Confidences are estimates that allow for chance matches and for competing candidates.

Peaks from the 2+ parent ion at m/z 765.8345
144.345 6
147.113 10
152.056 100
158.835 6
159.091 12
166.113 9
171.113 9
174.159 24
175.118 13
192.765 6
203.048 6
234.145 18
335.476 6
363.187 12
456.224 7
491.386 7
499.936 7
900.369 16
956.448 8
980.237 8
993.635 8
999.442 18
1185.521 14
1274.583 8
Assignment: TPM(+15.99)WVYNMEESK
Confidence: 99%
Mods: oxidation on M3
Explained intensity: 32%
Bonds covered: 6 of 11
Protein: DNA topoisomerase 2 top-2 (top-2, Q23670)
Observed mass: 1529.654 Da
Matched peaks: y(1) 147.113, W immonium 159.091, a(2) 171.113, y(2) 234.145, y(3) 363.187, y(7) 900.369, y(8) 999.442, y(9) 1185.521

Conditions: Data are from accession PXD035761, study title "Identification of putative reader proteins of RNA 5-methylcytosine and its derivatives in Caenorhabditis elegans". Origin (species): Caenorhabditis elegans. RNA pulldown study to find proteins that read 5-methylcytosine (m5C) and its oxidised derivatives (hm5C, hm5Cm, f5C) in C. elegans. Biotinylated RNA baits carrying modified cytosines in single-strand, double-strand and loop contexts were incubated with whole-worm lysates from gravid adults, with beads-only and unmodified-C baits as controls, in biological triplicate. Sample conditions: material: whole worm lysate, RNA bait pulldown; time: gravid adult; medium: NGM plates with E. coli HB101. enzyme=trypsin. Measured on Q Exactive. Fragment m/z values are singly charged equivalents where a charge could be assigned, and as recorded otherwise.